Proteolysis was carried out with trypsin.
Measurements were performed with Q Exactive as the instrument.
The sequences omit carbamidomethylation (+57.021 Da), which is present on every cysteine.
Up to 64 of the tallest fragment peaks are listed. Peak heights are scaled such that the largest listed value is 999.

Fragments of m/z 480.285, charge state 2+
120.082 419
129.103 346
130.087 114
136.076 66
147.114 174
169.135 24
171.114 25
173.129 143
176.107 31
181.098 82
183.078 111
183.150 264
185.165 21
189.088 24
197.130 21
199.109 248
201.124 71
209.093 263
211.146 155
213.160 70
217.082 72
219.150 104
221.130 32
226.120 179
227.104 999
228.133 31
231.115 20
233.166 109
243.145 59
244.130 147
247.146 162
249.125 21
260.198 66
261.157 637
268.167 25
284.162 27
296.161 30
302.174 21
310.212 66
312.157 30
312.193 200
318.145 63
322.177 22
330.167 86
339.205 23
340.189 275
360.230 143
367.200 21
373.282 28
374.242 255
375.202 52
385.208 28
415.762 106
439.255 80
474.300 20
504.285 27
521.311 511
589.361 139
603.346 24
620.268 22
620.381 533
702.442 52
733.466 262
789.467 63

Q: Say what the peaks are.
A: [(147.114, "y(1)"), (261.157, "y(2)"), (374.242, "y(3)"), (521.311, "y(4)"), (620.381, "y(5)"), (733.466, "y(6)"), (415.762, "y(7)++"), (227.104, "b(2)"), (340.189, "b(3)"), (439.255, "b(4)"), (129.103, "y(1)-H2O"), (130.087, "y(1)-NH3"), (243.145, "y(2)-H2O"), (244.130, "y(2)-NH3"), (504.285, "y(4)-NH3"), (209.093, "b(2)-H2O"), (322.177, "b(3)-H2O"), (199.109, "a(2)"), (312.193, "a(3)"), (183.150, "int PL-CO"), (185.165, "int LV-CO"), (211.146, "int PL"), (213.160, "int LV"), (219.150, "int VF-CO"), (247.146, "int VF"), (310.212, "int PLV"), (360.230, "int LVF"), (375.202, "int FLN"), (120.082, "Imm-F")]

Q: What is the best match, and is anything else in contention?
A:
  (fo)-TPLVFLNK, 85%
  T(fo)PLVFLNK, 5%

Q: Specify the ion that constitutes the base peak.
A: m/z: 227.104 | Ion: b(2) | Description: the first 2 residues (TP), charge 1+

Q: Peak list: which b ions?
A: b2, b3 and b4.